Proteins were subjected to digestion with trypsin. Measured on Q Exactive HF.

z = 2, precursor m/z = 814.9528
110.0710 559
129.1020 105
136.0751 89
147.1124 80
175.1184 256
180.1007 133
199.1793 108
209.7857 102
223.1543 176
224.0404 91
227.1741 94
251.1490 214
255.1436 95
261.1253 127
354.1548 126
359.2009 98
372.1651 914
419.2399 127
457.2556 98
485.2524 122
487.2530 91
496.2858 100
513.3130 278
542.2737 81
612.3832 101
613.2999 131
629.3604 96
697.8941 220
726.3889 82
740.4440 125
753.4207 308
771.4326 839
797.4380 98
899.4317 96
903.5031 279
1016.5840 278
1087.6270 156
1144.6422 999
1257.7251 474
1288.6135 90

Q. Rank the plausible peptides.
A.
1. YAHLGALYQVPAGLR (0.99)

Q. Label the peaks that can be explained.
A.
ion	m/z
y1	175.1184
y5	513.3130
y6	612.3832
y7	740.4440
y8	903.5031
y9	1016.5840
y10	1087.6270
y11	1144.6422
y12	1257.7251
y12²⁺	629.3604
y13²⁺	697.8941
b3	372.1651
b4	485.2524
b5	542.2737
b6	613.2999
b7	726.3889
y5-NH3	496.2858
b3-H2O	354.1548
a4	457.2556
internal-HL-CO	223.1543
internal-HL	251.1490
imm. H	110.0710
imm. Y	136.0751

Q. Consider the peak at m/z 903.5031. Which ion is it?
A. m/z 903.5031 represents y8, namely the last 8 residues (YQVPAGLR), charge 1+.